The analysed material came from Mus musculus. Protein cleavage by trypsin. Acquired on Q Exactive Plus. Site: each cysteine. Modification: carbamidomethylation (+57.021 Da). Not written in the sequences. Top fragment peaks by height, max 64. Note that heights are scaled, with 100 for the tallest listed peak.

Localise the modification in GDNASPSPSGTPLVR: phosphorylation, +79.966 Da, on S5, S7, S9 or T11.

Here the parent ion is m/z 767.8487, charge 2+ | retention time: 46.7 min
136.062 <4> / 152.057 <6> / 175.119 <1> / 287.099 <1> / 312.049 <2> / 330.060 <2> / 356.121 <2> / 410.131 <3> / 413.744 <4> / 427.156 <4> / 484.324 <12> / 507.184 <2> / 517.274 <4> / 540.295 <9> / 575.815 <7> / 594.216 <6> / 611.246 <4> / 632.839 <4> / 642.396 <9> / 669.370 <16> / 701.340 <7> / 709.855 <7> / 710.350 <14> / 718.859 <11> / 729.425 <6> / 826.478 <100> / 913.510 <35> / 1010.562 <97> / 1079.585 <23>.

Localized to S5: GDNAS(ph)PSPSGTPLVR. Compatible with y9 at 913.510 and y10 at 1010.562: S5. Not compatible: S7. y8 at 826.478, y9 at 913.510 and y10 at 1010.562: consistent with S5, not with S9. S5, not T11, is consistent with y8 at 826.478, y9 at 913.510 and y10 at 1010.562.

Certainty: 99%
Peaks accounted for: 826.478 (y8), 1010.562 (y10), 913.510 (y9), 1079.585 (y11-H3PO4), 484.324 (y4), 718.859 (prec-H3PO4^2), 642.396 (y6), 540.295 (y11-H3PO4^2), 575.815 (y12-H3PO4^2), 729.425 (y7), 611.246 (b7-H3PO4), 413.744 (y8^2), 427.156 (b5-H3PO4), 632.839 (y13-H3PO4^2), 175.119 (y1), 287.099 (b3)